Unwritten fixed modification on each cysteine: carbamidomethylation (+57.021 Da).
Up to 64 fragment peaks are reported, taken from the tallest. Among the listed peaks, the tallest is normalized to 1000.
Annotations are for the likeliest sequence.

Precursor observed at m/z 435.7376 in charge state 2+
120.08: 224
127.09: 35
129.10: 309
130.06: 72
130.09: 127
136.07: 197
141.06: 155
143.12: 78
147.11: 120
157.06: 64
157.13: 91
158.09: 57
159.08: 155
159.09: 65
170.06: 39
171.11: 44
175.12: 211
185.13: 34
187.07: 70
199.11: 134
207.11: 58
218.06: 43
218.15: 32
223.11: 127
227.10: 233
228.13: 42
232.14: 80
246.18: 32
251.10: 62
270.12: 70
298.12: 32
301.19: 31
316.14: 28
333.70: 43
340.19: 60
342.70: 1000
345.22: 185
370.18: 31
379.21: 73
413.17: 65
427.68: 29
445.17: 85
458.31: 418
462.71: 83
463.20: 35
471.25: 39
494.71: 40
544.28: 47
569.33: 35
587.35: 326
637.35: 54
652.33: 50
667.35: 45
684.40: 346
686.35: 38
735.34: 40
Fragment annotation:
175.12 y1
232.14 y2
345.22 y3
458.31 y4
587.35 y5
684.40 y6
342.70 y6^2
187.07 b2
158.09 y1-NH3
333.70 y6-H2O^2
159.08 a2
143.12 int. IG-CO
171.11 int. IG
199.11 int. PE-CO
227.10 int. PE
340.19 int. PEL
Peptide call: ADPELIGR, 0.99
Elemental formula: C37H63N11O13; Protein match: 26S proteasome non-ATPase regulatory subunit 5 (CELE_F35G12.12, Q20058); Residues: 464-471; Taxon: Caenorhabditis elegans; Precursor neutral mass: 869.461 Da

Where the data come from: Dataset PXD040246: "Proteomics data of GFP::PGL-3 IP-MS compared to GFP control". The specimen is from Caenorhabditis elegans. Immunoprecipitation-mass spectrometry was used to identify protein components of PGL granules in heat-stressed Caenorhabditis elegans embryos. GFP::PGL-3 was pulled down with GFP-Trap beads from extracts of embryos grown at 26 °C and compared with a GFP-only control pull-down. Cleavage enzyme: trypsin. Peptides were fragmented with HCD and the spectra were recorded on Orbitrap Exploris 480.